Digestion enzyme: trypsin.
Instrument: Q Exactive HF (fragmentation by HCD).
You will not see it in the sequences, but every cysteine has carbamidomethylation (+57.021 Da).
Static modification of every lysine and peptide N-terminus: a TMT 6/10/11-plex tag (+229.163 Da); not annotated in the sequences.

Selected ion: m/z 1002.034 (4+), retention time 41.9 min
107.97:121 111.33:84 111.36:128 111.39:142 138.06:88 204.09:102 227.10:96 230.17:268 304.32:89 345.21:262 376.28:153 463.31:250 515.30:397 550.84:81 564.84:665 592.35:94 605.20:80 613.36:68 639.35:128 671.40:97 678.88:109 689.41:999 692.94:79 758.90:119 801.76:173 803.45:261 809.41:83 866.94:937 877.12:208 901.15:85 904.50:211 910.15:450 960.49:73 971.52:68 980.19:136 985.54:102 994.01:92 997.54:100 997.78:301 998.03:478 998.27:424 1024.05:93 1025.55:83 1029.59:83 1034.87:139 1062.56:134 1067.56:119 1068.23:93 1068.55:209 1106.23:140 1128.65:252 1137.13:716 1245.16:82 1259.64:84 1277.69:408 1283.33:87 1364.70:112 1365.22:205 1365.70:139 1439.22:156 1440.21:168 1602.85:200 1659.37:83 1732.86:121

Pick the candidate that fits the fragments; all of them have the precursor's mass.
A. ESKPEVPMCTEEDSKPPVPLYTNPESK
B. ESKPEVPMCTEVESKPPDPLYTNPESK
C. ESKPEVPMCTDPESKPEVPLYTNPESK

Answer: C

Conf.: 99%
Identified fragments: 227.10 internal PE, 230.17 cleaved tag, 345.21 y4^2, 376.28 y1, 463.31 y2, 515.30 b5^2, 564.84 b6^2, 592.35 y3, 605.20 internal PMCTD, 613.36 b7^2, 639.35 y9^2, 671.40 y4-H2O, 678.88 b8^2, 689.41 y4, 758.90 b9^2, 801.76 b15^3, 803.45 y5, 809.41 b10^2, 866.94 b11^2, 877.12 b17^3, 904.50 y6, 910.15 b18^3, 980.19 b20^3, 997.54 precursor-H2O^4, 997.78 precursor-NH3^4, 998.03 precursor-NH3^4 13C, 998.27 precursor-NH3^4 13C2, 1029.59 b5, 1067.56 y7, 1068.23 b22^3, 1106.23 b23^3, 1128.65 b6, 1137.13 y16^2, 1245.16 y18^2, 1277.69 y9, 1364.70 b18^2, 1439.22 y21^2, 1602.85 y12, 1732.86 b11